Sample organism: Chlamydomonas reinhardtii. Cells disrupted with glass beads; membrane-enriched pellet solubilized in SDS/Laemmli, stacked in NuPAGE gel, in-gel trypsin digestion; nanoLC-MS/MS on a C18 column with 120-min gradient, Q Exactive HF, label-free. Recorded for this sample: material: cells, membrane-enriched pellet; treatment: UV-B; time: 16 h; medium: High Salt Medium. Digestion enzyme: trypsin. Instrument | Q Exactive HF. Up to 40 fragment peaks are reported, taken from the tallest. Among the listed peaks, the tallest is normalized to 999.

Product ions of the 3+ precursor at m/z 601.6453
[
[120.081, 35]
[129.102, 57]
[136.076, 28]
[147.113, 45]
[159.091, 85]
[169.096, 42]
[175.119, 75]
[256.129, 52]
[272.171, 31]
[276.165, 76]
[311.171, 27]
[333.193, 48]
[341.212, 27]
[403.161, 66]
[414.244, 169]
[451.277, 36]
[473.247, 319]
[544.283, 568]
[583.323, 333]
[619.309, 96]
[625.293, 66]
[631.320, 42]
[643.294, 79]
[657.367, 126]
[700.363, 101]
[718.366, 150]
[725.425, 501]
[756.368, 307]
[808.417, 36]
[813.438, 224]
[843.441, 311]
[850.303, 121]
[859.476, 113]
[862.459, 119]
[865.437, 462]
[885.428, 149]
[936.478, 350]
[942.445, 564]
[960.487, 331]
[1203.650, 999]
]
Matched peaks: 175.119 [y1], 473.247 [y5], 544.283 [y6], 657.367 [y7], 843.441 [y8], 631.320 [y12^2], 700.363 [b7], 813.438 [b8], 960.487 [b9], 256.129 [internal APS], 159.091 [immonium W]
Best match: KLNEGGTLM(ox)WIAPSGGR (99%)
Mass error: -0.2 ppm
Bonds covered: 8 of 16
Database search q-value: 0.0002
Taxon: Chlamydomonas reinhardtii
Precursor neutral mass: 1801.914 Da
Order not fixed by the main ion series: K1-G5, G6-T7, P13-G16